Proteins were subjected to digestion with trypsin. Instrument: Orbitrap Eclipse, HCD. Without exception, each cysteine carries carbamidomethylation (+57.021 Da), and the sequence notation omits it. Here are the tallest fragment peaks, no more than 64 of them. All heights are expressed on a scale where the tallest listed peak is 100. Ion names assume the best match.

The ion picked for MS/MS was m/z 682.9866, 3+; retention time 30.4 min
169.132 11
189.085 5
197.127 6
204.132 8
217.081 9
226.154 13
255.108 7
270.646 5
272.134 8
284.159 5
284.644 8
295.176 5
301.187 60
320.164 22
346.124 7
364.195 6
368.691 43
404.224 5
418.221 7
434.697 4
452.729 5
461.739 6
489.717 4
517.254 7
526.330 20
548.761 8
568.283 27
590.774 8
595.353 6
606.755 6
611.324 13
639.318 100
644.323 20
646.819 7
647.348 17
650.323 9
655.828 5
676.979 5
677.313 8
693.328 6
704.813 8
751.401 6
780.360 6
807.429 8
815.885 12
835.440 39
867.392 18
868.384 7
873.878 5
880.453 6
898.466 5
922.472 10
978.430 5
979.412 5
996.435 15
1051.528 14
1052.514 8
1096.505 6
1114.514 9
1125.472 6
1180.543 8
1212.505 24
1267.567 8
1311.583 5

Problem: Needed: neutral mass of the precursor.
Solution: With 1.00728 as the proton mass, (m/z − 1.00728) × 3 = 2045.938 Da.

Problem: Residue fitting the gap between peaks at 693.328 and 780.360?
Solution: That is a gap of 87.032, so it matches serine (S) (residue mass 87.032).

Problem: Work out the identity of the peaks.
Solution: 169.13 [internal PV-CO] | 189.09 [internal SE-CO] | 197.13 [internal PV] | 204.13 [y2] | 217.08 [internal SE] | 226.15 [internal PK] | 255.11 [b2-NH3] | 272.13 [b2] | 284.16 [y3-NH3] | 284.64 [b5 2+] | 301.19 [y3] | 320.16 [b6 2+] | 346.12 [internal SEE] | 368.69 [b7 2+] | 418.22 [b8 2+] | 452.73 [b9-H2O 2+] | 461.74 [b9 2+] | 489.72 [y9-H2O 2+] | 517.25 [b10-H2O 2+] | 526.33 [y5] | 568.28 [b5] | 590.77 [b11 2+] | 595.35 [y6-H3PO4] | 606.76 [y11 2+] | 611.32 [a6] | 639.32 [b6] | 650.32 [prec-H3PO4 3+] | 655.83 [y13-H3PO4 2+] | 676.98 [prec-H2O 3+] | 677.31 [prec-NH3 3+] | 693.33 [y6] | 704.81 [y13 2+] | 780.36 [y7] | 835.44 [b8] | 867.39 [y8] | 873.88 [b16 2+] | 898.47 [y9-H3PO4] | 922.47 [b9] | 978.43 [y9-H2O] | 979.41 [y9-NH3] | 996.44 [y9] | 1051.53 [b10] | 1114.51 [y11-H3PO4] | 1125.47 [y10] | 1180.54 [b11] | 1212.51 [y11] | 1267.57 [b12] | 1311.58 [y12]

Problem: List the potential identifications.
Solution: DRPAQAPVSEESSS(ph)PKPGK (98%)

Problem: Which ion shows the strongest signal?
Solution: mz=639.318; ion=b6; description=the first 6 residues (DRPAQA), charge 1+

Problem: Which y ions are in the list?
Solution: y2, y3, y5, y6, y7, y8, y9, y10, y11, y12 and y13.